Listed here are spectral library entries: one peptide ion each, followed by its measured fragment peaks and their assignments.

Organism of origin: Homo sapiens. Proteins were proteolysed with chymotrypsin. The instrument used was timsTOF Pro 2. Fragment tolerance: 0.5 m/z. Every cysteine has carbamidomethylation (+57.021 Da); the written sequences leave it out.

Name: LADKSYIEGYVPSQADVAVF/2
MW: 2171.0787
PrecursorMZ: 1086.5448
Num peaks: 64
187.15 15
313.22 8
449.23 8
481.23 9
499.24 11
499.26 7
553.77 6
571.32 9
581.30 7
621.34 13 y6
635.35 7
660.36 9 b6-H2O
669.34 8
670.34 10
678.36 13 b6
727.38 7
768.37 7
768.40 23
791.44 10 b7
792.45 14
808.41 7
818.38 7 y8-H2O
853.45 9
869.92 8
904.95 18
905.96 12
909.95 7
918.95 13 b17(2+)
919.46 30
919.96 15
920.45 7
920.47 8 b8
921.48 10
922.47 8
930.82 7
933.46 76 y9
934.47 23 y9 iso1
939.96 8
945.46 9
954.45 22
954.48 41 b18(2+)
954.89 7
954.97 100
955.47 43
955.97 27
956.46 11
977.49 7 b9
991.51 8
1004.00 35
1004.02 13
1004.50 79 b19(2+)
1005.00 56
1005.51 18
1032.53 11 y10
1033.52 8 y10 iso1
1077.51 10 prec-H2O(2+)
1077.53 10
1090.55 6
1140.54 10 b10
1141.53 7 b10 iso1
1239.60 51 b11
1240.60 38 b11 iso1
1241.61 9
1336.64 7 b12
How sure: very strong, 99%

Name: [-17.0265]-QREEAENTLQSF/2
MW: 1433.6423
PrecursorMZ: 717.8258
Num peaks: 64
199.21 10
234.14 10
329.22 15
343.22 14
345.19 14
363.20 29 y3-H2O
363.68 12
381.21 24 y3
402.63 10
458.79 11
462.73 11
467.26 11
471.23 25
471.73 11
494.29 16 y4
513.82 19
518.67 10
518.76 12
519.26 13
527.27 11
556.25 12
583.28 20
583.78 13
592.30 11
595.33 15 y5
599.24 10
599.35 11
615.72 14
617.30 11
626.80 14
632.81 10
635.31 40 b11(2+)
635.81 21
648.14 12
653.09 15
657.69 10
667.87 9
675.81 10
696.80 12
701.31 12
708.84 16 prec-H2O(2+)
709.99 16
720.39 9
726.32 41 b6
727.33 19 b6 iso1
827.97 14
840.35 45 b7
841.36 19 b7 iso1
844.97 9
862.49 10
876.42 12
880.11 14
941.39 100 b8
950.97 11
953.00 13
993.05 13
1025.59 10
1054.47 98 b9
1055.48 39 b9 iso1
1182.49 16
1182.52 34 b10
1183.49 10 b10 iso1
1184.53 10
1269.54 11 b11
How sure: very strong, 99%